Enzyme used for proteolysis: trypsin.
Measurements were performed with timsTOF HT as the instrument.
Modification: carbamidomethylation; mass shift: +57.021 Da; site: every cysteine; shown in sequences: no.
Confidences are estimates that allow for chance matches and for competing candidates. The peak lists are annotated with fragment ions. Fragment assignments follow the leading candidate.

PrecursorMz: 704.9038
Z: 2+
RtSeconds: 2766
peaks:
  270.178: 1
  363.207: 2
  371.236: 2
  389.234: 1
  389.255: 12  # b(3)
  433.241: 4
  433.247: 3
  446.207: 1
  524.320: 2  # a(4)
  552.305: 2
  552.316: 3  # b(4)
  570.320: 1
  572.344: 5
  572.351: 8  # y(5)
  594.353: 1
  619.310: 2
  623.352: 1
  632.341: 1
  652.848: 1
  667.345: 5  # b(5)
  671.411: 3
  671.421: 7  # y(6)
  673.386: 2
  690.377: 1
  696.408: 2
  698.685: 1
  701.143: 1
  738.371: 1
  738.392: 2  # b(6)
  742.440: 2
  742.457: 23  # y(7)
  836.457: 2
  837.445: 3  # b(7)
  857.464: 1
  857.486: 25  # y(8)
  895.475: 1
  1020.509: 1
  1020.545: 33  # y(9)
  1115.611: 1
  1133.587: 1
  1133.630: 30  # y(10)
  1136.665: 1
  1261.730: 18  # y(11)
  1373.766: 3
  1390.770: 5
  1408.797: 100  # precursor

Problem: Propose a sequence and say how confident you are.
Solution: FKLYN[+0.9840]AVGQLVR
Conf.: very strong
Lower-ranked matches: none close

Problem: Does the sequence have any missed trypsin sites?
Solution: Missed sites: 1, after K2.

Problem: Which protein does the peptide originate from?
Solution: T9SS C-terminal target domain-containing protein (D1632_15930, A0A3M7L8W7), residues 919 to 930.

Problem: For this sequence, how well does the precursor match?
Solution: A theoretical m/z of 704.9010 puts the error at +4.0 ppm.